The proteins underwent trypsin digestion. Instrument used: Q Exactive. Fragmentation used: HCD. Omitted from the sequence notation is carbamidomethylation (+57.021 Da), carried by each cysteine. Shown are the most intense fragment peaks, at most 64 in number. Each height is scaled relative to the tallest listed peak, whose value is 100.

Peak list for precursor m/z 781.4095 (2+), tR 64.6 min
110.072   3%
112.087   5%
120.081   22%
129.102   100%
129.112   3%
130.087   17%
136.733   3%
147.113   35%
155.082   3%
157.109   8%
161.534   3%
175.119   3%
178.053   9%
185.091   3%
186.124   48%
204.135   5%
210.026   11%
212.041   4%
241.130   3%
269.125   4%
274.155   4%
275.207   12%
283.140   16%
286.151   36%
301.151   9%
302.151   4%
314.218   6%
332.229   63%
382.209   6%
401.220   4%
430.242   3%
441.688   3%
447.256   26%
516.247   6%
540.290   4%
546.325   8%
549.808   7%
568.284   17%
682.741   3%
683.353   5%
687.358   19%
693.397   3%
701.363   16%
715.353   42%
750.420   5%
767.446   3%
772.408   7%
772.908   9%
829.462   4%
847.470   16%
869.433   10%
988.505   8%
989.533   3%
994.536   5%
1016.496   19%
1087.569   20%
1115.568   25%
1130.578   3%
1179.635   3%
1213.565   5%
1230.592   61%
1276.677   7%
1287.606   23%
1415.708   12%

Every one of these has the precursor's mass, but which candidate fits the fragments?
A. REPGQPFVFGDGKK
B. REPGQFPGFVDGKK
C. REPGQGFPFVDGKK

Choice B, REPGQFPGFVDGKK.

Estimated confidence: very strong
Interpreted peaks: y1 = 147.113, y2 = 275.207, y3 = 332.229, y4 = 447.256, y5 = 546.325, y6 = 693.397, y7 = 750.420, y8 = 847.470, y9 = 994.536, y12 = 1276.677, b2 = 286.151, b5 = 568.284, b6 = 715.353, b8 = 869.433, b9 = 1016.496, b10 = 1115.568, b11 = 1230.592, b12 = 1287.606, b13 = 1415.708, y1-H2O = 129.102, y1-NH3 = 130.087, y3-H2O = 314.218, y8-H2O = 829.462, b2-NH3 = 269.125, b11-NH3 = 1213.565, a1 = 129.112, a5 = 540.290, a6 = 687.358, a9 = 988.505, a10 = 1087.569, precursor-H2O++ = 772.408, internal PG = 155.082, internal GK = 186.124, internal PGQ = 283.140, internal DGK = 301.151, internal FPG = 302.151, internal PGFV = 401.220, internal PGFVD = 516.247, imm(R-NH3) = 112.087, imm(F) = 120.081, precursor-H2O++ iso1 = 772.908